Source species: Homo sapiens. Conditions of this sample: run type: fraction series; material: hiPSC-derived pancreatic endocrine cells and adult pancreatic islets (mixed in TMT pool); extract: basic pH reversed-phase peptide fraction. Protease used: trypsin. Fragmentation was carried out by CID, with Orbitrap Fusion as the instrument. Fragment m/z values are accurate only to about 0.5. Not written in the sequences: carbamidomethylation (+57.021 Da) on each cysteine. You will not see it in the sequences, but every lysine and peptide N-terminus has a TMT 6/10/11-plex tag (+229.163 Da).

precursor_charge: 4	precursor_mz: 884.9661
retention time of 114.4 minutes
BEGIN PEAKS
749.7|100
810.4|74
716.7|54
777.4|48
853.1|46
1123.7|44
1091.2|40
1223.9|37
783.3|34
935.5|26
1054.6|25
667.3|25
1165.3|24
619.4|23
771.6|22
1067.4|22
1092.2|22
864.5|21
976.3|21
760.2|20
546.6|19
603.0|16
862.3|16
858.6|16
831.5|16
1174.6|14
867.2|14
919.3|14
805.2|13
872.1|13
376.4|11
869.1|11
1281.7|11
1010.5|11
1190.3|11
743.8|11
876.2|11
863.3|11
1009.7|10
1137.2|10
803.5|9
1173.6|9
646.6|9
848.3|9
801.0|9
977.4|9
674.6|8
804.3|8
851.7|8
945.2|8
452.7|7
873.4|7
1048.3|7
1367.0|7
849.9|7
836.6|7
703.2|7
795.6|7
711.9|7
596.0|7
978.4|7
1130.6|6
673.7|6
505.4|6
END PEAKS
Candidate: SGKGDSTLQVSSGLNENLTVN[Deamidated]GGGWNEK
P(correct): 20%
Competing matches: SGKGDSTLQVSSGLN[Deamidated]ENLTVNGGGWNEK, 20%; none of these, 60%
The doubt is over which residue is modified.
Measured neutral mass: 3535.835 Da
Annotation (first sequence): 546.6 b7 2+ or y8 2+, 596.0 y9 2+, 603.0 b8 2+, 619.4 y3, 716.7 b10 2+, 803.5 b12 2+, 805.2 y4, 862.3 y5, 863.3 y5 isotope, 919.3 y6, 945.2 b15 2+, 976.3 y7, 977.4 y7 isotope, 1009.7 y17 2+ or b16 2+, 1067.4 b17 2+, 1091.2 y8, 1092.2 y8 isotope, 1123.7 b18 2+, 1174.6 b19 2+, 1190.3 y9, 1223.9 b20 2+ or y21 2+